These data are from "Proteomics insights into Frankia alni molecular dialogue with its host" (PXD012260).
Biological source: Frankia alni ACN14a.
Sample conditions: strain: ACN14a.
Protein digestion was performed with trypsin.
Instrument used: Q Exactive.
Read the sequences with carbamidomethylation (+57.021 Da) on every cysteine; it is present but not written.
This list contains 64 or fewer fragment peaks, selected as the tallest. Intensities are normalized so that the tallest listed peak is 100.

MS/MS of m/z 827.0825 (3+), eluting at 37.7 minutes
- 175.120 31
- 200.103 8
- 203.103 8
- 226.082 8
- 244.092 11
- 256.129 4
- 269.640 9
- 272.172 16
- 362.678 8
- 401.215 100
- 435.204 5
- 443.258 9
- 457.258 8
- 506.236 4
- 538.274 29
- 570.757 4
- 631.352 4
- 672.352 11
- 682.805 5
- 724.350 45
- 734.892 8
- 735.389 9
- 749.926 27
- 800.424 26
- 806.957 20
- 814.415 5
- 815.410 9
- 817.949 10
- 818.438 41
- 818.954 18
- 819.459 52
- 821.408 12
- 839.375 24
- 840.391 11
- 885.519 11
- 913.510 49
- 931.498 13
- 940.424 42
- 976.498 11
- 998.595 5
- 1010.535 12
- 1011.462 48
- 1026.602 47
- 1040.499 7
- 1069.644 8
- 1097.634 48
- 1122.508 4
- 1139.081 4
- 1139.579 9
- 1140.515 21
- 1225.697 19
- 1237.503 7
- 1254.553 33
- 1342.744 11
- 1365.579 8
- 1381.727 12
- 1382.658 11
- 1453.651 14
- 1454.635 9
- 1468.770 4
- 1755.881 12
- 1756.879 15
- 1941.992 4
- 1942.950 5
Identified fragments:
175.120: y1
401.215: y3
538.274: y4
269.640: y4²⁺
724.350: y5
362.678: y5²⁺
839.375: y6
940.424: y7
1011.462: y8
506.236: y8²⁺
1140.515: y9
570.757: y9²⁺
1254.553: y10
1453.651: y12
1139.081: y19²⁺
203.103: b2
272.172: b5²⁺
800.424: b7
913.510: b8
457.258: b8²⁺
1026.602: b9
1097.634: b10
1225.697: b11
1468.770: b13
734.892: b13²⁺
1755.881: b16
1941.992: b17
1122.508: y9-H2O
1237.503: y10-NH3
1365.579: y11-NH3
682.805: y11-H2O²⁺
256.129: b3-H2O
885.519: a8
998.595: a9
1069.644: a10
821.408: precursor-NH3³⁺
200.103: internal AQ
226.082: internal NE-H2O
244.092: internal NE
735.389: b13²⁺ iso1
1139.579: y19²⁺ iso1
1756.879: b16 iso1
Best match: TTAIREQLLAQNEATDWHPER [99%]
Formula: C106H167N33O36
Theoretical neutral mass: 2478.2251 Da
Protein match: Isoleucine--tRNA ligase (ileS, Q0RNN0)
Organism: Frankia alni
Observed mass: 2478.226 Da
Order not fixed by the main ion series: A3-R5, E6-Q7, P19-E20